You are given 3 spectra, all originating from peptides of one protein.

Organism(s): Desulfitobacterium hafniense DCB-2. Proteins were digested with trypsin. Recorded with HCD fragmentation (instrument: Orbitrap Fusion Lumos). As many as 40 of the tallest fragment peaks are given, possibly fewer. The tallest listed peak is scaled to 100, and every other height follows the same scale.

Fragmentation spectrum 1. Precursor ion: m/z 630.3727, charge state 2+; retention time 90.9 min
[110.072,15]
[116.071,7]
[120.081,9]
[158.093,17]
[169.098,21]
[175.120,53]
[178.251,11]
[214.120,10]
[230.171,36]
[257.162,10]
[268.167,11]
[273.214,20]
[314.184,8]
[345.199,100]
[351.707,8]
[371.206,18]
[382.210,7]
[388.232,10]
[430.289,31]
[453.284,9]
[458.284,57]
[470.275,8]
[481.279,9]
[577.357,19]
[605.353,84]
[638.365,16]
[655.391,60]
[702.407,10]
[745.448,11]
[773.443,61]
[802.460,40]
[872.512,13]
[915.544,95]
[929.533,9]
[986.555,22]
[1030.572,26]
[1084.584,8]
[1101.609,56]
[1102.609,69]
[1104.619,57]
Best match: (tmt)-DIFPAVGGVR (confidence 99%)
Fragment assignments: 120.081 -> F immonium, 158.093 -> y1-NH3, 169.098 -> internal PA, 175.120 -> y1, 214.120 -> internal VGG, 230.171 -> intact tag, 257.162 -> y2-NH3, 268.167 -> internal PAV, 314.184 -> y3-NH3, 345.199 -> b1, 371.206 -> y4-NH3, 382.210 -> internal PAVGG, 388.232 -> y4, 430.289 -> a2, 458.284 -> b2, 470.275 -> y5-NH3, 481.279 -> internal PAVGGV, 577.357 -> a3, 605.353 -> b3, 638.365 -> y7-NH3, 655.391 -> y7, 702.407 -> b4, 745.448 -> a5, 773.443 -> b5, 802.460 -> y8, 872.512 -> b6, 915.544 -> y9, 929.533 -> b7, 986.555 -> b8

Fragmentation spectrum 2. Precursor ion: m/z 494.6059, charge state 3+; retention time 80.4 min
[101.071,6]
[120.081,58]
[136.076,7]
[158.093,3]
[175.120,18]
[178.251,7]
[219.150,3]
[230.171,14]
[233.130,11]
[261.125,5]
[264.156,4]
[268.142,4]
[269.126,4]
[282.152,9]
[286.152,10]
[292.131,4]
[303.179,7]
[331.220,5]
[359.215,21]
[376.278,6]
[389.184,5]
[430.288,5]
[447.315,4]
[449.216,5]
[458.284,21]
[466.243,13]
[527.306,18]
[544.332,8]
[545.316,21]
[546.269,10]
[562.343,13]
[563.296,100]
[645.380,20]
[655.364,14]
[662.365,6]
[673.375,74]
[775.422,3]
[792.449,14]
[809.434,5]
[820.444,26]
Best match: (tmt)-EVSQFVPYQR (confidence 99%)
Fragment assignments: 101.071 -> Q immonium, 120.081 -> F immonium, 136.076 -> Y immonium, 158.093 -> y1-NH3, 175.120 -> y1, 230.171 -> intact tag, 233.130 -> internal PY-CO, 261.125 -> internal PY, 282.152 -> y4^2, 286.152 -> y2-NH3, 292.131 -> internal YQ, 303.179 -> y2, 331.220 -> a1, 359.215 -> b1, 389.184 -> internal PYQ, 430.288 -> a2, 449.216 -> y3-NH3, 458.284 -> b2, 466.243 -> y3, 527.306 -> b3-H2O, 545.316 -> b3, 546.269 -> y4-NH3, 563.296 -> y4, 645.380 -> a4, 655.364 -> b4-H2O, 662.365 -> y5, 673.375 -> b4, 792.449 -> a5, 809.434 -> y6, 820.444 -> b5

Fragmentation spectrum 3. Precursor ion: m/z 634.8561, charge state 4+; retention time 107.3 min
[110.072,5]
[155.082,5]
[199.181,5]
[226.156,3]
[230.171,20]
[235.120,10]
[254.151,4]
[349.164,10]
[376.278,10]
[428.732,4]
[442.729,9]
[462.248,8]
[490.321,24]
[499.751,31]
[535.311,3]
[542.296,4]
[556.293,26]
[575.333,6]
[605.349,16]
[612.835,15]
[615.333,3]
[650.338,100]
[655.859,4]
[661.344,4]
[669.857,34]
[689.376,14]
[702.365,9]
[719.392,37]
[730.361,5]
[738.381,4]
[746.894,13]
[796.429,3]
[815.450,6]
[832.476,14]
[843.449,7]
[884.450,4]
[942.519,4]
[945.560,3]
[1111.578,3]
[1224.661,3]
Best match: (tmt)-SAFDPHNLLNPGVIINDNK(tmt) (confidence 99%)
Fragment assignments: 110.072 -> H immonium, 155.082 -> internal PG, 230.171 -> intact tag, 235.120 -> internal PH, 254.151 -> internal PGV, 349.164 -> internal PHN, 376.278 -> y1, 442.729 -> b6^2, 462.248 -> internal PHNL, 490.321 -> y2, 499.751 -> b7^2, 535.311 -> b3, 556.293 -> b8^2, 575.333 -> internal PHNLL, 605.349 -> y3, 612.835 -> b9^2, 650.338 -> b4, 661.344 -> b10-NH3^2, 669.857 -> b10^2, 689.376 -> internal PHNLLN, 702.365 -> y4-NH3, 719.392 -> y4, 738.381 -> b12-NH3^2, 746.894 -> b12^2, 796.429 -> b13^2, 815.450 -> y5-NH3, 832.476 -> y5, 884.450 -> b6, 945.560 -> y6, 1111.578 -> b8, 1224.661 -> b9

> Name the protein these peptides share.
D-lactate dehydrogenase (cytochrome) (Dhaf_3228, B8G1J4).

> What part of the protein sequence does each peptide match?
EVSQFVPYQR (43-52), DIFPAVGGVR (411-420), SAFDPHNLLNPGVIINDNK (535-553).

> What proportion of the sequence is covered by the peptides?
Coverage: 39 of 978 residues, 4%.